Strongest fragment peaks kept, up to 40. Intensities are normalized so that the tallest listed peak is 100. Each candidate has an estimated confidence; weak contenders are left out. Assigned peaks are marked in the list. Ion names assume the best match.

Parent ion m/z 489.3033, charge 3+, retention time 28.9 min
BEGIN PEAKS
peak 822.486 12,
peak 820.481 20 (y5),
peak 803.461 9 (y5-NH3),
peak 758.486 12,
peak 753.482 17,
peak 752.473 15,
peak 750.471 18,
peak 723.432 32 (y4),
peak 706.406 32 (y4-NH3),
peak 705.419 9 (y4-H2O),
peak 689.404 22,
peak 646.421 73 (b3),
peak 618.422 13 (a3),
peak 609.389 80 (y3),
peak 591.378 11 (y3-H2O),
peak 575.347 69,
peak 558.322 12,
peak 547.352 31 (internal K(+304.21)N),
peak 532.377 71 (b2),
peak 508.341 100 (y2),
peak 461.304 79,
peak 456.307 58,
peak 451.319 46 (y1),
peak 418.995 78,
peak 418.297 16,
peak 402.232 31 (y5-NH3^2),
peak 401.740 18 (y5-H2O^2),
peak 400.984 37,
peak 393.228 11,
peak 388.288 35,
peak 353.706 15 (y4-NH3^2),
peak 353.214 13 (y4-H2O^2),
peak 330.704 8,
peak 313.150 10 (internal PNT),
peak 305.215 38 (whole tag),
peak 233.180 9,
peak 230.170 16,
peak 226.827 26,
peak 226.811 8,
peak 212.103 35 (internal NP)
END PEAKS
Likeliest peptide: VK(+304.21)NPNTGK(+304.21) 0.99
Chemical formula: C52[13C]14H114N14[15N]4O18
Calculated monoisotopic mass: 1464.8910 Da
Intensity explained: 55%
Residues whose order the peaks leave open: V1-K2

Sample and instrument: Protease for the digest: trypsin. The mass spectrometer was Orbitrap Fusion Lumos.